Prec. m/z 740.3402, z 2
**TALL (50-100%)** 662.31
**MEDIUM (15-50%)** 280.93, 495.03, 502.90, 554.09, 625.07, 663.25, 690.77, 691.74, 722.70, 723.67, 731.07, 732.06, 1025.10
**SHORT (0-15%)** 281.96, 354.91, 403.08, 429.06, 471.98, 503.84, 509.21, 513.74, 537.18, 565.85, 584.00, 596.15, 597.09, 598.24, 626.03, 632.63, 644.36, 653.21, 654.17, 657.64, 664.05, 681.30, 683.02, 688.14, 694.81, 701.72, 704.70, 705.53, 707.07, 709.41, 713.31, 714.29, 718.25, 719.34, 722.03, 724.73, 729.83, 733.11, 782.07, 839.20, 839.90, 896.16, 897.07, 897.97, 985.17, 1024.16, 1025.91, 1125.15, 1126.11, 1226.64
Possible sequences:
- VGPTTQNWTGC[Carbamidomethyl]MK (high, 99%)
Molecular formula: C62H98N18O20S2
Calculated monoisotopic mass: 1478.6646 Da
Error: +0.8 ppm
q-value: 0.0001
Order not fixed by the main ion series: T4-Q6, N7-W8, G10-K13
Marked peaks: 495.03 is y4, 596.15 is y5, 896.16 is y7, 1226.64 is y10, 662.31 is y11(2+), 690.77 is y12(2+), 681.30 is b7-NH3, 731.07 is parent-H2O(2+)

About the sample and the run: Protease: trypsin. MS2 fragmentation method: CID. Fragments were measured at unit resolution, so match them within 0.5 m/z.